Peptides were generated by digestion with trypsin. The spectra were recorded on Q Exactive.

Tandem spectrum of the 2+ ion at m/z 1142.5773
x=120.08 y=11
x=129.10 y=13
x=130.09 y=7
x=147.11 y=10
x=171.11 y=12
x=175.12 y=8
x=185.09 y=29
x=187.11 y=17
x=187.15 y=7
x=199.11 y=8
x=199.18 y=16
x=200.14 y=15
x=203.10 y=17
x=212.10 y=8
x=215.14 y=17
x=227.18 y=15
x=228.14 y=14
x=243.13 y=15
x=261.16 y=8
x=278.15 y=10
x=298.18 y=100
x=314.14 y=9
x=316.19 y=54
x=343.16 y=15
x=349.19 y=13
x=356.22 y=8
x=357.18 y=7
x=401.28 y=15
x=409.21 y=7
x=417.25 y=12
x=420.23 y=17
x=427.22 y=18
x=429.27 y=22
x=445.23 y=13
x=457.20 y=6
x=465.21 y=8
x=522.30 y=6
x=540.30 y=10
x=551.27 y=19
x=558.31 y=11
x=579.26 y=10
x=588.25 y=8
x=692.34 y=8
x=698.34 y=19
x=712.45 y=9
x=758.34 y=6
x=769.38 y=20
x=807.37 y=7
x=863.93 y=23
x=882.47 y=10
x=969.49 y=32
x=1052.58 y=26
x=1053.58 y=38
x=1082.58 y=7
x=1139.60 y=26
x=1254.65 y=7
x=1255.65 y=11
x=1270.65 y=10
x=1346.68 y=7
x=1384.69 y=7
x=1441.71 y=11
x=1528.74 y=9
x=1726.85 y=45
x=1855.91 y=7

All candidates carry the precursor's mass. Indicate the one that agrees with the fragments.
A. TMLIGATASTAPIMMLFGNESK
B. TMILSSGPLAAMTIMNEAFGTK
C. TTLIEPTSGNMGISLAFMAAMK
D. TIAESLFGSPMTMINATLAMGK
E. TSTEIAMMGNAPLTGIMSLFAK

C.

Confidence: very strong, 99%
Matched peaks:
imm(F) 120.08
y1-18 129.10
y1-17 130.09
y1 147.11
internal-GI 171.11
b2-18 185.09
internal-TL-28 187.15
internal-PT 199.11
internal-LI-28 199.18
b2 203.10
internal-TL 215.14
internal-LI 227.18
internal-IE 243.13
y2 278.15
b3-18 298.18
b3 316.19
internal-PTSG 343.16
y3 349.19
internal-LIE 356.22
a4 401.28
y4 420.23
b4 429.27
internal-PTSGN 457.20
b5-18 540.30
y5 551.27
b5 558.31
internal-PTSGNM 588.25
y6 698.34
y7 769.38
y17^2 863.93
y8 882.47
y9 969.49
y10 1082.58
y11 1139.60
y12 1270.65
y13 1384.69
y14 1441.71
y15 1528.74
y17 1726.85
y18 1855.91